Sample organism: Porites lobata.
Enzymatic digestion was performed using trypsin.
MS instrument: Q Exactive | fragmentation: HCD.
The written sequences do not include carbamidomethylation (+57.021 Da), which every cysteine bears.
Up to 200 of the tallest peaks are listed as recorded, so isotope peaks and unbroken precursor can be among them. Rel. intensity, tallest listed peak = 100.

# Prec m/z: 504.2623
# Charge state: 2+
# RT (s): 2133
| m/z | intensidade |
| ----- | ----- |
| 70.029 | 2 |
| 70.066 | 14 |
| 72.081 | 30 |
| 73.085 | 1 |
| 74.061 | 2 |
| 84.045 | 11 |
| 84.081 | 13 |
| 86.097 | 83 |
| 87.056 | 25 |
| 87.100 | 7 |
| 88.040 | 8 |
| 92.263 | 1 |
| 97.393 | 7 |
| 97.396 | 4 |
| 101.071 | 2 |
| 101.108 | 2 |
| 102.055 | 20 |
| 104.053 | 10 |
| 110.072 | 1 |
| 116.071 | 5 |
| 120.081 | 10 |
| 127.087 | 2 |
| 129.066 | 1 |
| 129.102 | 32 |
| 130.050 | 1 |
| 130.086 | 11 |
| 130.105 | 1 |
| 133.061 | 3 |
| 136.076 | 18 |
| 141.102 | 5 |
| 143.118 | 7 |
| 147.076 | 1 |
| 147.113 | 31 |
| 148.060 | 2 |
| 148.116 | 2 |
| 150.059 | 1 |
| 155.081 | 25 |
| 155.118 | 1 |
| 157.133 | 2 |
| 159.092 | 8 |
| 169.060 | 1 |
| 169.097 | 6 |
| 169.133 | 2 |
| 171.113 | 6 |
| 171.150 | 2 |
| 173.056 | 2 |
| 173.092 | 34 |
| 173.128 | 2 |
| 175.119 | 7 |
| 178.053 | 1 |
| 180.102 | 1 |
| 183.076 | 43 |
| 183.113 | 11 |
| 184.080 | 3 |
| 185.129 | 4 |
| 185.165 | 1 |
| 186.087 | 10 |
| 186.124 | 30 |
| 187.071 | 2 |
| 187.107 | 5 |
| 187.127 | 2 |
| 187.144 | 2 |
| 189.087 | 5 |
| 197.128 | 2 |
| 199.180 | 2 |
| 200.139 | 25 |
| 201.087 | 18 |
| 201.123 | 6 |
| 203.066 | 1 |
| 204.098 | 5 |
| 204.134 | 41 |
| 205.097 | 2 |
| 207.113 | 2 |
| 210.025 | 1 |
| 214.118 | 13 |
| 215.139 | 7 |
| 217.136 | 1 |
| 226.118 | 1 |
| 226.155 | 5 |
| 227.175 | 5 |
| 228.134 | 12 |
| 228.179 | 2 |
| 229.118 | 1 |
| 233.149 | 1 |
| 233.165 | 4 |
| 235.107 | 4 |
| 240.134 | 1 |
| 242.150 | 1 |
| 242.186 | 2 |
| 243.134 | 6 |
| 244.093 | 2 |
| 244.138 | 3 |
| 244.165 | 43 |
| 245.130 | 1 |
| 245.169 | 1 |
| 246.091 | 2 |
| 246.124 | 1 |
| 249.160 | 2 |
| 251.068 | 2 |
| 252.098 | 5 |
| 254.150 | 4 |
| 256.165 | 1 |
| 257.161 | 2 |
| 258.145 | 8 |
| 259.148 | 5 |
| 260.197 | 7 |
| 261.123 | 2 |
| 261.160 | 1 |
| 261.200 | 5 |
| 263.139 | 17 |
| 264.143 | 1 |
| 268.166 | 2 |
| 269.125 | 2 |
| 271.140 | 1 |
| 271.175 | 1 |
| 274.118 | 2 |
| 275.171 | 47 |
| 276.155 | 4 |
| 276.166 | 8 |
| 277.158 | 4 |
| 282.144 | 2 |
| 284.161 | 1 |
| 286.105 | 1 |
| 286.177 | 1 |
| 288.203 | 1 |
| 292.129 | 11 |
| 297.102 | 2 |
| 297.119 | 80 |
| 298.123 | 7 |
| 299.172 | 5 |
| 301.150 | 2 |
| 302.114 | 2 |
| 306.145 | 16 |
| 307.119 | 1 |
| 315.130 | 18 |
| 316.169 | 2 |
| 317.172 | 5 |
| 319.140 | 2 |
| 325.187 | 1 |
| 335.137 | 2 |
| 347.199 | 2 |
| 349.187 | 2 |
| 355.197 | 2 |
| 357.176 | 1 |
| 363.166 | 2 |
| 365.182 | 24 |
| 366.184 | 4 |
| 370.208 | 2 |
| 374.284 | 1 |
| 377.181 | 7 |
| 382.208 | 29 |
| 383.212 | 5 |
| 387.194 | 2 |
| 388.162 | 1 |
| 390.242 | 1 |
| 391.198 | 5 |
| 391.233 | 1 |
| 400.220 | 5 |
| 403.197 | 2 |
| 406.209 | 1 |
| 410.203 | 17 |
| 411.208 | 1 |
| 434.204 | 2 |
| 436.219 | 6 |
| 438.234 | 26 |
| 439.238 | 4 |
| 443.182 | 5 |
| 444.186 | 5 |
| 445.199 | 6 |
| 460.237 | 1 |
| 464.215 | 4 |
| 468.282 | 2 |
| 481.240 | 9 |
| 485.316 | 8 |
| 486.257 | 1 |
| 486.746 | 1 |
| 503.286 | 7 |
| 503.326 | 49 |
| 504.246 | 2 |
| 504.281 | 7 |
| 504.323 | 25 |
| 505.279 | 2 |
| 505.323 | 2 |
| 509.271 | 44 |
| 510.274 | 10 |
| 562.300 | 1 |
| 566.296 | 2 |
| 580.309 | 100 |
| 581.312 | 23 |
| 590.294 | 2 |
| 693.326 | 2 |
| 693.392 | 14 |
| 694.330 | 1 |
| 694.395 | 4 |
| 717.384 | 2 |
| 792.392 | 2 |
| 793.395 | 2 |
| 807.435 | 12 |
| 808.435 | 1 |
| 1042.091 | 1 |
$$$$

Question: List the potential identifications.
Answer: EANIAAYAGK
P(correct): 99%
Alternative assignments: n/a

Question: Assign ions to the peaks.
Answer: imm E-18 at 84.045, imm K-17 at 84.081, imm L/I at 86.097, imm N at 87.056, imm L/I isotope at 87.100, AG-28 internal at 101.071, imm K at 101.108, a1 at 102.055, AG internal at 129.066, y1-18 at 129.102, y1-17 at 130.086, y1-18 isotope at 130.105, imm Y at 136.076, y1 at 147.113, y1 isotope at 148.116, IA-28 internal at 157.133, a2 at 173.092, b2-18 at 183.076, b2-18 isotope at 184.080, IA internal at 185.129, AN internal at 186.087, y2-18 at 186.124, y2-17 at 187.107, y2-18 isotope at 187.127, NI-28 internal at 200.139, b2 at 201.087, y2 at 204.134, AY-28 internal at 207.113, NI internal at 228.134, AY internal at 235.107, IAA internal at 256.165, y3-18 at 257.161, y3-17 at 258.145, y3 at 275.171, y6-17(2+) at 282.144, YAG internal at 292.129, b3-18 at 297.119, b3-18 isotope at 298.123, ANI internal at 299.172, AAY internal at 306.145, b3 at 315.130, y7(2+) at 347.199, AYAG internal at 363.166, ANIA internal at 370.208, AAYA internal at 377.181, b4-18 at 410.203, b4-18 isotope at 411.208, y4 at 438.234, y4 isotope at 439.238, b5-18 at 481.240, y5 at 509.271, y5 isotope at 510.274, y6 at 580.309, y6 isotope at 581.312, y7 at 693.392, y7 isotope at 694.395, y8 at 807.435, y8 isotope at 808.435

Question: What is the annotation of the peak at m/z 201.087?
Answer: Assignment for m/z 201.087: b2, i.e. the first 2 residues (EA), charge 1+.

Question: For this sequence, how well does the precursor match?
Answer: Taking 504.2615 as the calculated m/z, the error equals +1.7 ppm.

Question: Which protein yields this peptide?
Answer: Dihydrolipoyl dehydrogenase (PLOB_00032688, A0ABN8P1S3), residues 495 to 504.